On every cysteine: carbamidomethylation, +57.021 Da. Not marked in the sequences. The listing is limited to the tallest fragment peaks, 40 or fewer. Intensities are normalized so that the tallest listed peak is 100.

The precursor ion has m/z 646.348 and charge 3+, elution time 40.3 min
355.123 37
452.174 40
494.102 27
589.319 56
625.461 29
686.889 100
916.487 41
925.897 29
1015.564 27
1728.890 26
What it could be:
  (-17.03)-QGADPLPLFVDLVPHAHK - good
Elemental formula: C91H137N23O24
Intensity explained: 73%
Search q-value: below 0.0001
Marked peaks: 686.89 y12++, 589.32 y5, 916.49 y8, 452.17 b5, 355.12 b4, 1015.56 y9

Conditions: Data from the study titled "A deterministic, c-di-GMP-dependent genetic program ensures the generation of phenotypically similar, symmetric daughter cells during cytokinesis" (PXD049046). Species: Myxococcus xanthus. Cleaved with trypsin. MS/MS on Orbitrap Exploris 480, fragmentation by HCD.